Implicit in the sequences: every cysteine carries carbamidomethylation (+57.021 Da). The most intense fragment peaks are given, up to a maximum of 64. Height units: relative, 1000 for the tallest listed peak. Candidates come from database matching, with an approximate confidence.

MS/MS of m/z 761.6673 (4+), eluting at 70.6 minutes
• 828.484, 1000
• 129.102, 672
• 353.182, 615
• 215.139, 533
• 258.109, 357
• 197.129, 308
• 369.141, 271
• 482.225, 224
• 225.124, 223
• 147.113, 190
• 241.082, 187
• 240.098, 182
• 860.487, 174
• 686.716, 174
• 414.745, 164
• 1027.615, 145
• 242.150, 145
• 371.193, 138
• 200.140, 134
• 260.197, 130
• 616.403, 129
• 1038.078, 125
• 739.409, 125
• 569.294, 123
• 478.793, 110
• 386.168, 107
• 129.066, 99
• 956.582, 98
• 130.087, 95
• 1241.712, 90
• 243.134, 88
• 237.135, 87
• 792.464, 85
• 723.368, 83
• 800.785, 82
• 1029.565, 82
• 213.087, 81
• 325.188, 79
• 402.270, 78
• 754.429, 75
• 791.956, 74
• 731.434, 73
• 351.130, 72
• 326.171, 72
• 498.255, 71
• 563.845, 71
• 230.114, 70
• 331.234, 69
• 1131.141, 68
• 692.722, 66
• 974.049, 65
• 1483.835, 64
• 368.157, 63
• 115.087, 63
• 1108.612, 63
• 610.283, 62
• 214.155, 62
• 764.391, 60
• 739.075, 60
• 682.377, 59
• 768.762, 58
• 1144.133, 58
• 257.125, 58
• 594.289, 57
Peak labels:
* 147.113 = y1 +K
* 260.197 = y2 +L
* 331.234 = y3 +A
* 402.270 = y4 +A
* 616.403 = y6 +LT
* 731.434 = y7 +D
* 828.484 = y8 +P
* 414.745 = y8++
* 956.582 = y9 +K
* 478.793 = y9++
* 1027.615 = y10 +A
* 563.845 = y11++ +V
* 1241.712 = y12 +D
* 1483.835 = y14 +EL
* 791.956 = y15++ +V
* 860.487 = y16++ +H
* 974.049 = y18++ +QV
* 692.722 = y19+++ +Q(+0.98)
* 243.134 = b2 +EL
* 371.193 = b3 +Q
* 129.102 = y1-H2O
* 130.087 = y1-NH3
* 1029.565 = y19-H2O++
* 225.124 = b2-H2O
* 353.182 = b3-H2O
* 482.225 = b4-H2O
* 610.283 = b5-H2O
* 723.368 = b6-H2O
* 215.139 = a2
* 200.140 = AK internal
* 213.087 = PD internal
* 214.155 = LQ-CO internal
* 230.114 = QE-CO internal
* 237.135 = VH internal
* 240.098 = QE-H2O internal
* 242.150 = LQ internal
* 258.109 = QE internal
* 326.171 = PDL internal
* 368.157 = QEQ-H2O internal
* 386.168 = QEQ internal
* 498.255 = PDLTA internal
* 569.294 = PDLTAA internal
* 792.464 = y15++ isotope
Peptide: ELQEQLARQ(+0.98)QVHVELDVAKPDLTAALK - about even, 40%; alternatively ELQEQLARQQVHVELDVAKPDLTAALK selected as M+1 - less likely, 30%; alternatively ELQEQLAR(+0.98)QQVHVELDVAKPDLTAALK - less likely, 10%; alternatively ELQEQLARQQ(+0.98)VHVELDVAKPDLTAALK - less likely, 10%
Source protein: Glial fibrillary acidic protein (GFAP, P14136); Observed mass: 3042.640 Da

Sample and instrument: Biological source: Homo sapiens. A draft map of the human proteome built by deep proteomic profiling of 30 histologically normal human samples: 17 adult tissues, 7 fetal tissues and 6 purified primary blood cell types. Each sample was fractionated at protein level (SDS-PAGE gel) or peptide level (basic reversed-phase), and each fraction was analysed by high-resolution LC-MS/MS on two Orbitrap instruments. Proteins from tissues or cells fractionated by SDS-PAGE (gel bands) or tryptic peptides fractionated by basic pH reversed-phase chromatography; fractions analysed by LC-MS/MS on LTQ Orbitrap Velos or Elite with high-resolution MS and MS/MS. Conditions of this sample: clinical group: histologically normal; time: adult; material: spinal cord; extract: SDS-PAGE gel protein fractionation; method: gel fractionation, LTQ Orbitrap Elite; fraction: 16. Protein digestion was performed with trypsin. Fragmented by HCD.